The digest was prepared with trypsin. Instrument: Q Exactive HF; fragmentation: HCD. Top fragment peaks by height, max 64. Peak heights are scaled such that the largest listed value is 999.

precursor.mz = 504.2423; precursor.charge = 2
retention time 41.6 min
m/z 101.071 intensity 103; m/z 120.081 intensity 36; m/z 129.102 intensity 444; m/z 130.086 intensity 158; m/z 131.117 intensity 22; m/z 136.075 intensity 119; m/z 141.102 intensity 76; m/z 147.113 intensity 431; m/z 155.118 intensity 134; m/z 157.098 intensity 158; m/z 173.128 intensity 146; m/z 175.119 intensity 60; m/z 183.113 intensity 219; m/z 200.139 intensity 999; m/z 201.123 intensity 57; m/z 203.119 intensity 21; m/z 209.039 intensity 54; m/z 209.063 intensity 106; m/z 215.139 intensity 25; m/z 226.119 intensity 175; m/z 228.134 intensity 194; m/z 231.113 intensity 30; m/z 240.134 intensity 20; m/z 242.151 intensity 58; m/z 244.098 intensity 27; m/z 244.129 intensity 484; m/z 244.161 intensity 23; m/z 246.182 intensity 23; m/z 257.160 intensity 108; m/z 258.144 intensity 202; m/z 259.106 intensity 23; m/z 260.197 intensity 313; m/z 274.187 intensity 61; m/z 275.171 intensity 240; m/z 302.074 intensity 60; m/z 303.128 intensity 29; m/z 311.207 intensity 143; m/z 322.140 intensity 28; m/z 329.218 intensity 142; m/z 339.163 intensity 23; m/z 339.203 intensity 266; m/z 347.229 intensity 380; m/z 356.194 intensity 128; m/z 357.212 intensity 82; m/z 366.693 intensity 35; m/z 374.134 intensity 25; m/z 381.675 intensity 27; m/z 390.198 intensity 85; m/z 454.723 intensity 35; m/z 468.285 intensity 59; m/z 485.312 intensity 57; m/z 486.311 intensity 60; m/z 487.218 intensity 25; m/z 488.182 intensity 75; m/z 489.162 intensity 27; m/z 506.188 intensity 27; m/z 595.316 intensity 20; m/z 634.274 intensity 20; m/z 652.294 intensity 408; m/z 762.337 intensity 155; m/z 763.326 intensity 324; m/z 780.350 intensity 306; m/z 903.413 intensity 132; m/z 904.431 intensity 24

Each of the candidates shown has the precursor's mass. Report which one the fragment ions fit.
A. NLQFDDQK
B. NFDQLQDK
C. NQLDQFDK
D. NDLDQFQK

Option: A; peptide: NLQFDDQK. b and y ions matched to peaks: 7 for A, 2 for B, 3 for C and 2 for D.

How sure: confident, 99%
Fragment assignments:
101.071: imm. Q
120.081: imm. F
129.102: y1-H2O
130.086: y1-NH3
147.113: y1
200.139: a2
228.134: b2
242.151: internal LQ
257.160: y2-H2O
258.144: y2-NH3
275.171: y2
339.163: b3-NH3
356.194: b3
381.675: y6-H2O(2+)
390.198: y3
487.218: y4-H2O
506.188: internal QFDD
652.294: y5
762.337: y6-H2O
763.326: y6-NH3
780.350: y6